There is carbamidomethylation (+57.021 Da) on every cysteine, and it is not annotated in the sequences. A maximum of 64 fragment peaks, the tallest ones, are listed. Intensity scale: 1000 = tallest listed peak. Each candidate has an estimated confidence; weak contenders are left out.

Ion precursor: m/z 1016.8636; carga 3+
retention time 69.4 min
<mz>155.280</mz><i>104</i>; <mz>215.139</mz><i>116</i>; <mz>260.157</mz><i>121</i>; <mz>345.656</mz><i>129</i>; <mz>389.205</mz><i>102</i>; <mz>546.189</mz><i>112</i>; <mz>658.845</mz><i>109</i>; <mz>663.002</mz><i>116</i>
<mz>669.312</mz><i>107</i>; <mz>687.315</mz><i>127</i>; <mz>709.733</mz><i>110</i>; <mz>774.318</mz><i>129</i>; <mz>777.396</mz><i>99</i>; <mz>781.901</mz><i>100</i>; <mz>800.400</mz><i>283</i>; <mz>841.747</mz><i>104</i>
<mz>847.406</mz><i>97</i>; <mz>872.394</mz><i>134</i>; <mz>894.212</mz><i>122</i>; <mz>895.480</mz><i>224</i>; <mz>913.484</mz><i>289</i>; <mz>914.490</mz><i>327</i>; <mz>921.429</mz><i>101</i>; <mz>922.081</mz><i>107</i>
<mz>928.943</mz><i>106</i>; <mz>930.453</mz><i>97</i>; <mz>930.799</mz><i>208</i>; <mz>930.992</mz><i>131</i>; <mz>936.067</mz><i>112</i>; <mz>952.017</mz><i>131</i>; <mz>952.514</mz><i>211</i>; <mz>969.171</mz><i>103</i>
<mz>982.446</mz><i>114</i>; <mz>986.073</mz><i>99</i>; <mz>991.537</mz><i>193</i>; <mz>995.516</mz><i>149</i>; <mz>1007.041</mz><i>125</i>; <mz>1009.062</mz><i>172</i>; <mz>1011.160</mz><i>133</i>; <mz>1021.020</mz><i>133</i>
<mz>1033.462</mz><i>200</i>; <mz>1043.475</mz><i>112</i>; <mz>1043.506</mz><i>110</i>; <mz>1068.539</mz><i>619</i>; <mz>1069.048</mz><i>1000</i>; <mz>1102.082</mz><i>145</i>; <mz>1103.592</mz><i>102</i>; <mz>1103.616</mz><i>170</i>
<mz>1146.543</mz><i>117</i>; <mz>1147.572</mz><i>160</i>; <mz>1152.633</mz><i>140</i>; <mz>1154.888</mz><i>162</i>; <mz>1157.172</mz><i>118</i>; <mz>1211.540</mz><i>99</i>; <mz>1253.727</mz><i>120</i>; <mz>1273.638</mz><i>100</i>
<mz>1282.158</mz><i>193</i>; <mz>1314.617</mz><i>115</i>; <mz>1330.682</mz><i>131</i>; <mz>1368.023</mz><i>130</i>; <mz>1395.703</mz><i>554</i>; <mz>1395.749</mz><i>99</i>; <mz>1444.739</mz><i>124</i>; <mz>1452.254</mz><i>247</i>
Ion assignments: 260.157 is y2 +LQ, 389.205 is y3 +E, 847.406 is y7, 1033.462 is y9 +GE, 1146.543 is y10 +I, 1068.539 is y19(2+), 687.315 is b6, 800.400 is b7 +L, 913.484 is b8 +L, 895.480 is b16(2+), 952.017 is b17(2+) +I, 1330.682 is b24(2+), 669.312 is b6-H2O, 914.490 is b8 13C, 952.514 is b17(2+) 13C, 1069.048 is y19(2+) 13C
Peptide matches:
1) LSELEDLLPSRPEVPNIIGETEEVELQ	90%
Modified residues: none | Molecular formula: C133H218N32O49 | Theoretical neutral mass: 3047.5550 Da | Mass error: +4.6 ppm | Intensity explained: 38% | Bonds covered: 9 of 26 | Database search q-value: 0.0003 | From protein: DnaJ homolog subfamily A member 2 (DNAJA2, O60884) | Position in protein: 348-374 | Protein's organism: Homo sapiens | Order not shown by the fragments: L1-D6, P9-N16, G19-E20, T21-V24, L26-Q27

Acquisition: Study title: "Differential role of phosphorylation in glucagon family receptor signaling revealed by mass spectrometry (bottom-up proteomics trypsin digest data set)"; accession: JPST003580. The biological material was derived from Homo sapiens. Sample details: strain: FreeStyle 293-F; material: cells; treatment: vehicle (DMSO); time: 10 min. The proteins had been digested by trypsin.